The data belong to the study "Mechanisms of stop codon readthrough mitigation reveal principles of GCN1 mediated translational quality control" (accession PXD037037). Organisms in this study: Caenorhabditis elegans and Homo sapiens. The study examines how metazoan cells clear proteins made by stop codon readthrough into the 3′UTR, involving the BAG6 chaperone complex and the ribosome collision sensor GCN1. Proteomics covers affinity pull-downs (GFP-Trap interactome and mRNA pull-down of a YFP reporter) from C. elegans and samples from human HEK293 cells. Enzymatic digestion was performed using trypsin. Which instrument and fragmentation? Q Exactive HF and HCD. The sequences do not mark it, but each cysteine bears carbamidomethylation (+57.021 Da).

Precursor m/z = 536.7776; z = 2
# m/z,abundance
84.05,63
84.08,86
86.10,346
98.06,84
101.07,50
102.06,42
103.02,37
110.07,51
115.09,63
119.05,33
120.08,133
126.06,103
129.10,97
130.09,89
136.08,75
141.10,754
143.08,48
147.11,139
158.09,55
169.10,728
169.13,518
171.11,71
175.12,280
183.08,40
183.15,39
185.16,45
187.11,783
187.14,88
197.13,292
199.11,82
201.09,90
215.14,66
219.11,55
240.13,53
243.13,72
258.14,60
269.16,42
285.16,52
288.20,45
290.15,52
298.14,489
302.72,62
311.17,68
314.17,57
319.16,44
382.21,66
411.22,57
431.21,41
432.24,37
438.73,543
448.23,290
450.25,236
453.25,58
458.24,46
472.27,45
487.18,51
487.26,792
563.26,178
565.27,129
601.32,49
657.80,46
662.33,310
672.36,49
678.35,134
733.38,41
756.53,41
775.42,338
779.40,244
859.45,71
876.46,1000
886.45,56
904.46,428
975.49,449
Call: PAELVDCLR
How sure: very high
Mods: only the fixed ones
Chemical formula: C45H77N13O15S
Calculated monoisotopic mass: 1071.5383 Da
Mass error: +2.2 ppm
Share of listed intensity explained: 40%
Backbone bonds with an ion: 8 of 8
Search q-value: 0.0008
Taxon: Caenorhabditis elegans
Neutral mass: 1071.541 Da
Stretches of unproven order: none
Assigned peaks:
175.12: y1
288.20: y2
448.23: y3
563.26: y4
662.33: y5
775.42: y6
904.46: y7
975.49: y8
169.10: b2
298.14: b3
411.22: b4
158.09: y1-17
431.21: y3-17
886.45: y7-18
141.10: a2
314.17: AEL internal
84.05: imm. E-18
86.10: imm. L/I
102.06: imm. E